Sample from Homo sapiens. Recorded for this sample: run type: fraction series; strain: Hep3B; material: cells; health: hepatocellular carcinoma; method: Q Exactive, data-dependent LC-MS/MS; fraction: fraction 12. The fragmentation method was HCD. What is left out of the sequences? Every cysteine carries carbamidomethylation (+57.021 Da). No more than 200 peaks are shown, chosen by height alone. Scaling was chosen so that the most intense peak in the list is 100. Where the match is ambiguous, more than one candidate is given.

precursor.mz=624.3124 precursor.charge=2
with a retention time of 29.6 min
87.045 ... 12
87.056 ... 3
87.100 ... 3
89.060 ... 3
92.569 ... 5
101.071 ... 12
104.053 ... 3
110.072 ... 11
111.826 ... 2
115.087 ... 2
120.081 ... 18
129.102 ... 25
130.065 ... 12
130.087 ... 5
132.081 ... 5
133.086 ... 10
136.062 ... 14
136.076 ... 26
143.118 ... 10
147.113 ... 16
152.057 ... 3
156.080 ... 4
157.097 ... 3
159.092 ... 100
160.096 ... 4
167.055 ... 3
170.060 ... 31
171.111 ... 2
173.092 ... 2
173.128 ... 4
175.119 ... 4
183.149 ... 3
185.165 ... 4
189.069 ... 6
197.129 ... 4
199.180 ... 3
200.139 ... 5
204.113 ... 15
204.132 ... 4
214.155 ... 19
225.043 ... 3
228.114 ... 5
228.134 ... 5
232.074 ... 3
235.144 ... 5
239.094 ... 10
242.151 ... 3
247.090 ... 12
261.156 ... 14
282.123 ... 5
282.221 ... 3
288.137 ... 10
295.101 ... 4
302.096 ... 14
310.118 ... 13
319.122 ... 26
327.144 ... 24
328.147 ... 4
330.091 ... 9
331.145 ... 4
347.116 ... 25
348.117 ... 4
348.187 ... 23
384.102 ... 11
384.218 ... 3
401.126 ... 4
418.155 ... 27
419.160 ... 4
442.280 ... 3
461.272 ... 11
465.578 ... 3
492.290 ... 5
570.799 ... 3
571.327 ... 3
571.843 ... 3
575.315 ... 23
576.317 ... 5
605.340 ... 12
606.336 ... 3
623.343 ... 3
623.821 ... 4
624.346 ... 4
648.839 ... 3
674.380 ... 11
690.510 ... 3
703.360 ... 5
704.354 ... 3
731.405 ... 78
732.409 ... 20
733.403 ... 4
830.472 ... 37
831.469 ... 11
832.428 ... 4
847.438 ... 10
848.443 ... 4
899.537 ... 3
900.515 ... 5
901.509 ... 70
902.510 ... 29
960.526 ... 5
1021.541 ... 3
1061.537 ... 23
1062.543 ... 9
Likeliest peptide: WCAVGVNLSGGK
Match probability: 99%
Also possible: n/a
Mods: only the fixed ones | Calculated monoisotopic mass: 1246.6128 Da | Mass error: -2.1 ppm | Protein match: C-Jun-amino-terminal kinase-interacting protein 4 (SPAG9, O60271) | Residues: 688-699 | Species: Homo sapiens | Observed mass: 1246.610 Da | Residues whose order the peaks leave open: none
Marked peaks: y1 (147.113), y2 (204.132), y3 (261.156), y4 (348.187), y5 (461.272), y6 (575.315), y7 (674.380), y8 (731.405), y9 (830.472), y10 (901.509), y11 (1061.537), b2 (347.116), b3 (418.155), y1-H2O (129.102), y1-NH3 (130.087), a2 (319.122), int. AV-CO (143.118), int. VG (157.097), int. AV (171.111), int. NL-CO (200.139), int. NL (228.134), int. CA (232.074), int. CAV (331.145), imm(N) (87.056), imm(W) (159.092), imm(W) isotope (160.096), b2 isotope (348.117), b3 isotope (419.160), y6 isotope (576.317), y8 isotope (732.409), y9 isotope (831.469), y10 isotope (902.510), y11 isotope (1062.543)